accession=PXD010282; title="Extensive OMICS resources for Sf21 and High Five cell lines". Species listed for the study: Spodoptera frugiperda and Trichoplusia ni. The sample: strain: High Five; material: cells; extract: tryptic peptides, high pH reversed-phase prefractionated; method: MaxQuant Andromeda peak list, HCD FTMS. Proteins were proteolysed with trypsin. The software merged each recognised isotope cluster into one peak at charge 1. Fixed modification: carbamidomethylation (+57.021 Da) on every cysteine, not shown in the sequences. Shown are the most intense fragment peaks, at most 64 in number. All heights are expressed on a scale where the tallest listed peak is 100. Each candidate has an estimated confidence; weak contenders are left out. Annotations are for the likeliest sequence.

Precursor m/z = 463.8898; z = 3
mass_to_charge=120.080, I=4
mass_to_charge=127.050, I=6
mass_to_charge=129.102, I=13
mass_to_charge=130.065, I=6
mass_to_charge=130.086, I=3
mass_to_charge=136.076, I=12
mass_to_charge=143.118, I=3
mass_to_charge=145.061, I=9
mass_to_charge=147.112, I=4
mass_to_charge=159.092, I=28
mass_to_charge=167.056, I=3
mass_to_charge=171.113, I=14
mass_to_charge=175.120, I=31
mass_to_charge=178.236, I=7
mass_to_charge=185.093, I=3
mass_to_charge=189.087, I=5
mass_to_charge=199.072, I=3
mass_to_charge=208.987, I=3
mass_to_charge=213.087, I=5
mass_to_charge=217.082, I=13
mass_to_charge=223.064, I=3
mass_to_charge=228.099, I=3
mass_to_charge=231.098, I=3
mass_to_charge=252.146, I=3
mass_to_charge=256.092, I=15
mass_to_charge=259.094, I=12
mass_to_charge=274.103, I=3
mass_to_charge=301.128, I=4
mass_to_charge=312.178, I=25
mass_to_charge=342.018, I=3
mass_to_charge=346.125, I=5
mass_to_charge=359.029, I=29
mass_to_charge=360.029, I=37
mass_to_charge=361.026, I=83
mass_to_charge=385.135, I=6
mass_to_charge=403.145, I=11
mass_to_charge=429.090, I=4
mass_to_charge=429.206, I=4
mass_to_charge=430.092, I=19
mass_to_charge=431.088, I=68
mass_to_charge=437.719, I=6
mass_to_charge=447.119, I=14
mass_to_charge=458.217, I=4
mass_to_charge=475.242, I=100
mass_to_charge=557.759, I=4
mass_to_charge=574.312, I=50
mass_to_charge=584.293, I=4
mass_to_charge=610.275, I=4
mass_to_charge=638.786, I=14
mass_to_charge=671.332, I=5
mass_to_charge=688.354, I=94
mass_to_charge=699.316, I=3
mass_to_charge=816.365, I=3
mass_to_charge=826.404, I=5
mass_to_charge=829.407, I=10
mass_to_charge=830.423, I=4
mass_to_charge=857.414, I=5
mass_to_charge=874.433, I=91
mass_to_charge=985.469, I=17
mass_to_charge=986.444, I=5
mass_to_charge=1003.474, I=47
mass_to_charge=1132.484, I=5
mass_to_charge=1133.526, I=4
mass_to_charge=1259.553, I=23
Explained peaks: 127.050 internal GS-H2O, 136.076 Y immonium, 143.118 a(2), 145.061 internal GS, 159.092 W immonium, 171.113 b(2), 175.120 y(1), 189.087 internal SE-CO, 199.072 internal SE-H2O, 217.082 internal SE, 231.098 internal EE-CO, 256.092 internal GSE-H2O, 259.094 internal EE, 274.103 internal GSE, 301.128 internal WN, 312.178 y(2), 346.125 internal SEE, 403.145 internal GSEE, 429.206 y(6)-NH3²⁺, 437.719 y(6)²⁺, 458.217 prec-NH3³⁺, 475.242 y(3), 557.759 y(8)-H2O²⁺, 574.312 y(4), 610.275 y(9)²⁺, 638.786 y(10)²⁺, 671.332 y(5)-NH3, 688.354 y(5), 857.414 y(6)-NH3, 874.433 y(6), 985.469 y(7)-H2O, 986.444 y(7)-NH3, 1003.474 y(7), 1259.553 y(10)-NH3
First choice: IGSEEWNVYHR
Confidence in the match: confident, 99%
PTMs: none; Error: +0.2 ppm; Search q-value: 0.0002; Species: Trichoplusia ni; Measured neutral mass: 1388.648 Da